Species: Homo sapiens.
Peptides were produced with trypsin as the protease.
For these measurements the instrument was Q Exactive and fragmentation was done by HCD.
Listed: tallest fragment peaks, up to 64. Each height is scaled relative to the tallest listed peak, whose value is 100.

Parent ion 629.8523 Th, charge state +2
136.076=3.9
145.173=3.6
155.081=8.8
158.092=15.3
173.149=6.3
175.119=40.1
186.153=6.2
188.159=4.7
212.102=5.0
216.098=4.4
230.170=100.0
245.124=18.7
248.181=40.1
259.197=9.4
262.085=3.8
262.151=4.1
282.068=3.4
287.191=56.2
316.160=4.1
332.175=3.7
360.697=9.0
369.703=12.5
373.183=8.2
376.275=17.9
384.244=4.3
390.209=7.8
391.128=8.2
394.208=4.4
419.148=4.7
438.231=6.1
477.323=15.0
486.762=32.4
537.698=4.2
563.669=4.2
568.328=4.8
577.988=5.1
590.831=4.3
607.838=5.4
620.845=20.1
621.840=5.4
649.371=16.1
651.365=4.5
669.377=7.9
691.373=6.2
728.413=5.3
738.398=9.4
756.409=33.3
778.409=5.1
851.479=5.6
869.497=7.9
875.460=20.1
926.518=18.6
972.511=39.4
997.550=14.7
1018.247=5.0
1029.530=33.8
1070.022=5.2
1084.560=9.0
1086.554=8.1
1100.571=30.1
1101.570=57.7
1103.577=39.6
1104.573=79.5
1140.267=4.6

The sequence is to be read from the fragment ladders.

The neutral mass is 1257.690 Da for the 2+ precursor at m/z 629.8523.

The y series is read from the C-terminus and starts from water plus a proton (19.018):
y1 175.119: +156.101 = R
y2 262.151: +87.032 = S
y? 390.209: +128.058 = maybe Q, or A + G; order not shown
y? 691.373: +301.164 = a gap (residues unknown)
y? 778.409: +87.036 = S
y? 875.460: +97.051 = P
y? 972.511: +97.051 = P
From the last y ion up to MH+: 286.19 = G with the terminal +229.16

b ions: N-terminus first, starting mass one proton (1.007):
b1 287.191: +286.184 = G with the terminal +229.16
b2 384.244: +97.053 = P
b4 568.328: +184.084 = maybe P + S; order not shown
b5 669.377: +101.049 = T
b6 756.409: +87.032 = S
b7 869.497: +113.088 = L/I
b8 926.518: +57.021 = G
b9 997.550: +71.032 = A
(MH+ - H2O) less the final b ion: 243.14 = maybe R + S; order not shown

The matching peptide is (tmt)-GPPSTSLGASR; 1257.688 Da is its calculated mass. The steps do not tell L from I, so the letters chosen there are not shown by the ladders.

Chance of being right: 99%
Fragment assignments: 158.09 = y1-NH3, 175.12 = y1, 216.10 = int. GAS, 230.17 = tag ion, 245.12 = y2-NH3, 259.20 = a1, 262.15 = y2, 287.19 = b1, 316.16 = y3-NH3, 373.18 = y4-NH3, 384.24 = b2, 390.21 = y4, 438.23 = y9^2, 486.76 = y10^2, 568.33 = b4, 620.85 = precursor-H2O^2, 651.37 = b5-H2O, 669.38 = b5, 691.37 = y7, 728.41 = a6, 738.40 = b6-H2O, 756.41 = b6, 778.41 = y8, 851.48 = b7-H2O, 869.50 = b7, 875.46 = y9, 926.52 = b8, 972.51 = y10, 997.55 = b9